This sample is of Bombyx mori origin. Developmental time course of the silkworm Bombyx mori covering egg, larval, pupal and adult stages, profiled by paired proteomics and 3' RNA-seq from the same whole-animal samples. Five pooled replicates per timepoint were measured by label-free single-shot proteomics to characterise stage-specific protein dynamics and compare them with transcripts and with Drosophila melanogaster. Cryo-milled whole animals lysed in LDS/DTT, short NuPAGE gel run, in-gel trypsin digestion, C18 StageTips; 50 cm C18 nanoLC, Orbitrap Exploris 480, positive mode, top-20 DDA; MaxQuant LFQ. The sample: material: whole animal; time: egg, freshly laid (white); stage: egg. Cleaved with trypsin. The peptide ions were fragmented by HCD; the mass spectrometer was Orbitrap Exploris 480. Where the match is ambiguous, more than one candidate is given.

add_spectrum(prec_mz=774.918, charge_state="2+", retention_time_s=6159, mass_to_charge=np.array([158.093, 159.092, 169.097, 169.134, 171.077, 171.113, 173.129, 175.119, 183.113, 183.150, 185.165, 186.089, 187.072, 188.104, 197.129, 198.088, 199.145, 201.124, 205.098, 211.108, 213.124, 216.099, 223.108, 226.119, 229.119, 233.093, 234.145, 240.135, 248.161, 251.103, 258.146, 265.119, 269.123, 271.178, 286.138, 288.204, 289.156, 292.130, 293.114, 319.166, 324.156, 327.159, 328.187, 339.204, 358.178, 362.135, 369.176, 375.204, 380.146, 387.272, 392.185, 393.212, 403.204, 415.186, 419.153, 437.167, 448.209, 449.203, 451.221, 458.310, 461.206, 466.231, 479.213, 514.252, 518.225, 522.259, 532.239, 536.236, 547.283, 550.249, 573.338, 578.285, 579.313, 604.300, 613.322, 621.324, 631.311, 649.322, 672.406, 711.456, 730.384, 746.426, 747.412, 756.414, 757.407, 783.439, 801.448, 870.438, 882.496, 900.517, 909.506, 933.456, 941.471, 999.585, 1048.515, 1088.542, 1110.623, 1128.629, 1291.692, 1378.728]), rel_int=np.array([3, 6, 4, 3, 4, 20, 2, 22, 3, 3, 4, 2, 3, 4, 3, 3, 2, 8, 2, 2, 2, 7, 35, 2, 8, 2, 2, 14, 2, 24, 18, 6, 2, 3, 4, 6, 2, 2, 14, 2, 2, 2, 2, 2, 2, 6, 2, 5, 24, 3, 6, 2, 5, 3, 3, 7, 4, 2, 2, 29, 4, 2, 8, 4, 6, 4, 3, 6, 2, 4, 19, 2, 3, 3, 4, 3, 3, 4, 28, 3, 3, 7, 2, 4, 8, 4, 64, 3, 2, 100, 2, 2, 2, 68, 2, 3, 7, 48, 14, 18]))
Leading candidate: GISYEVVEVDAVLR - high, 99%
Modifications: none
Monoisotopic mass: 1547.8195 Da
Share of listed intensity explained: 79%
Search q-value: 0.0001
Neutral mass: 1547.821 Da
Fragment assignments:
158.093  y1-NH3
171.113  b2
173.129  int. IS-CO
175.119  y1
183.113  int. IS-H2O
187.072  int. DA
199.145  int. VV
201.124  int. IS
211.108  int. EV-H2O
223.108  int. SY-CO
229.119  int. EV
233.093  int. SY-H2O
240.135  b3-H2O
251.103  int. SY
258.146  b3
265.119  int. YE-CO
271.178  y2-NH3
286.138  int. VDA
288.204  y2
293.114  int. YE
328.187  int. EVV
362.135  int. SYE-H2O
380.146  int. SYE
387.272  y3
392.185  int. YEV
415.186  int. EVDA
458.310  y4
479.213  int. SYEV
522.259  a5
532.239  b5-H2O
550.249  b5
573.338  y5
621.324  a6
631.311  b6-H2O
649.322  b6
672.406  y6
730.384  b7-H2O
783.439  y7-H2O
801.448  y7
900.517  y8
999.585  y9
1110.623  y10-H2O
1128.629  y10
1291.692  y11
1378.728  y12